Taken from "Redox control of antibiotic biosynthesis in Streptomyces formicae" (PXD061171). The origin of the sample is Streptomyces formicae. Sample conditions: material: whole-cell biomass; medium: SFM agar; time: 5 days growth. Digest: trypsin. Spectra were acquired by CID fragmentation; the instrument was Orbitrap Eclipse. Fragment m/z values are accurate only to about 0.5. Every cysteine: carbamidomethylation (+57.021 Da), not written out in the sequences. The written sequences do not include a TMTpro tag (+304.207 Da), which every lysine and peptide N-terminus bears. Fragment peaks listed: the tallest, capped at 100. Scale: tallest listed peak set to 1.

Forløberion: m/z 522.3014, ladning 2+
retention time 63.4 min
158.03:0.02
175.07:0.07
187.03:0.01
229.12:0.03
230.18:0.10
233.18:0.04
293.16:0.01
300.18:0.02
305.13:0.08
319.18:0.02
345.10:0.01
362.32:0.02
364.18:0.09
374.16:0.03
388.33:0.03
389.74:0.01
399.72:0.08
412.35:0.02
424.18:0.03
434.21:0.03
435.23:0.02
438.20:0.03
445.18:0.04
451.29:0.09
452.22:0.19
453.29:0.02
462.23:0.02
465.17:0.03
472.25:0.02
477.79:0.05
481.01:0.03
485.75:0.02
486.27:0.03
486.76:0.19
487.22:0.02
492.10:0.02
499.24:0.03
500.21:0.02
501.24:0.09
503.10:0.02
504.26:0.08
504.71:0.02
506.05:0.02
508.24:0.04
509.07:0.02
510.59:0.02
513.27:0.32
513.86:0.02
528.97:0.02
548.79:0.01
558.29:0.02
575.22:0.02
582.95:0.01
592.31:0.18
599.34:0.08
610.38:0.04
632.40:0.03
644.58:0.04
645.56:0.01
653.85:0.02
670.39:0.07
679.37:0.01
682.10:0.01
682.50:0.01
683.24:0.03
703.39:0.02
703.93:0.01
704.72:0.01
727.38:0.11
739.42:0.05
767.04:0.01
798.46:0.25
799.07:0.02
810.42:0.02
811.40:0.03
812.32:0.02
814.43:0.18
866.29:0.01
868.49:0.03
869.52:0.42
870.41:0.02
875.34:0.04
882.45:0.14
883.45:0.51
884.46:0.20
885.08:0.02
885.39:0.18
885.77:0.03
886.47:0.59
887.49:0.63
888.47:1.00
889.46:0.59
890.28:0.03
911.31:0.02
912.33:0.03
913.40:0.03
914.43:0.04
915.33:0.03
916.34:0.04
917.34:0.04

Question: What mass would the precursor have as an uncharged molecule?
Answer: 1042.588 Da [(m/z − 1.00728) × 2].

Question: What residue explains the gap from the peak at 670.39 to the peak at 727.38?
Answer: gap=56.99; residue=glycine (G); residue mass=57.02

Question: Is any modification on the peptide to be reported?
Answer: None.

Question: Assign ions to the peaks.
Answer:
ion	m/z
y1	175.07
y2-NH3	229.12
y4	374.16
y5	445.18
b1	452.22
b1 M+1	453.29
prec-H2O++	513.27
y6	592.31
b2	599.34
b3	670.39
b4	727.38
b5	798.46
b6	869.52
b6 M+1	870.41

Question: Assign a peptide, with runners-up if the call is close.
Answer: FFAGAAR
Chance of being right: 99%

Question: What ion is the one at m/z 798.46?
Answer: That's b5 at m/z 798.46, in other words the first 5 residues (FFAGA), charge 1+.